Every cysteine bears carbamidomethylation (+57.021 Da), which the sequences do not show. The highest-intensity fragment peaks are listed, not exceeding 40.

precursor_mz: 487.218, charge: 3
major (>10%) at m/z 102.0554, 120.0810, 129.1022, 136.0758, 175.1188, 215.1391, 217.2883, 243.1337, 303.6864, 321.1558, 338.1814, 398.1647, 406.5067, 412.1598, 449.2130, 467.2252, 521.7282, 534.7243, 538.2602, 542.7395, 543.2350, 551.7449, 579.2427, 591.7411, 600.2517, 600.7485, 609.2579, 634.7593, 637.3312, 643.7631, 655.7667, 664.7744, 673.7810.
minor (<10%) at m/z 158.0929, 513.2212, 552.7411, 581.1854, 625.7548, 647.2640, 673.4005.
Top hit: IEDQLGEVAEYR and a calcium ion in place of two protons (+37.947 Da), position not fixed by the fragments
Est. probability: 0.90
Measured neutral mass: 1458.632 Da
What each peak is:
* 175.1188 = y1
* 338.1814 = y2
* 467.2252 = y3
* 538.2602 = y4
* 637.3312 = y5
* 551.7449 = y9++
* 609.2579 = y10++
* 406.5067 = y10+++
* 673.7810 = y11++
* 243.1337 = b2
* 158.0929 = y1-NH3
* 321.1558 = y2-NH3
* 449.2130 = y3-H2O
* 542.7395 = y9-H2O++
* 543.2350 = y9-NH3++
* 600.2517 = y10-H2O++
* 600.7485 = y10-NH3++
* 664.7744 = y11-H2O++
* 215.1391 = a2
* 102.0554 = imm. E
* 136.0758 = imm. Y

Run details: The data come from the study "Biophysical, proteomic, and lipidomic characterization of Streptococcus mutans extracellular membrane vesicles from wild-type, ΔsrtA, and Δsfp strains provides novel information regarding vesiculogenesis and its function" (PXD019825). Sample from Streptococcus mutans serotype C. Conditions of this sample: material: cytoplasmic membrane; medium: Terleckyj defined medium; genotype: wild type. The protease used was trypsin. MS used: Q Exactive HF.